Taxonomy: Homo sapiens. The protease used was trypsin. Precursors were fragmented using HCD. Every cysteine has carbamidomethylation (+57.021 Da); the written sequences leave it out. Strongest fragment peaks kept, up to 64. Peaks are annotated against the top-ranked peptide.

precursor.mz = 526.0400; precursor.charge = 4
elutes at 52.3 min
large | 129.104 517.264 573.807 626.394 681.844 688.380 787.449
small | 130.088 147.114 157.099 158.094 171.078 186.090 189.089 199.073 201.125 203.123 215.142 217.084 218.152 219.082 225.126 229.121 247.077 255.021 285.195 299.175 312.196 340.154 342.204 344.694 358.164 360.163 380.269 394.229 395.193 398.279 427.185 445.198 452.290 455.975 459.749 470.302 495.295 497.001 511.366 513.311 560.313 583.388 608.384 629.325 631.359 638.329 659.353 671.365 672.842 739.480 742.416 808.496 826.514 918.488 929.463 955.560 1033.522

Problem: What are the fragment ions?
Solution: 147.114 (y1); 218.152 (y2); 631.359 (y6); 688.380 (y7); 344.694 (y7++); 787.449 (y8); 394.229 (y8++); 918.488 (y9); 459.749 (y9++); 1033.522 (y10); 517.264 (y10++); 573.807 (y11++); 638.329 (y12++); 681.844 (y13++); 157.099 (b2); 285.195 (b3); 398.279 (b4); 511.366 (b5); 626.394 (b6); 739.480 (b7); 826.514 (b8); 955.560 (b9); 130.088 (y1-NH3); 201.125 (y2-NH3); 629.325 (y12-H2O++); 672.842 (y13-H2O++); 380.269 (b4-H2O); 608.384 (b6-H2O); 808.496 (b8-H2O); 129.104 (a2); 186.090 (internal-GAG); 189.089 (internal-SE-CO); 199.073 (internal-SE-H2O); 217.084 (internal-SE); 219.082 (internal-DM-CO); 229.121 (internal-LD); 247.077 (internal-DM); 340.154 (internal-ELD-H2O); 342.204 (internal-LLD); 358.164 (internal-ELD); 360.163 (internal-LDM); 445.198 (internal-DISE); 470.302 (internal-KLLD)

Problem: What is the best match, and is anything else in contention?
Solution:
- GVKLLDISELDMVGAGREAK (very strong, 99%)

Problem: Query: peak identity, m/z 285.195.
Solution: You are looking at b3 at m/z 285.195, which corresponds to the first 3 residues (GVK), charge 1+.

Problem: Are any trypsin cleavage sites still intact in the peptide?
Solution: The count is 2, after K3 and R17.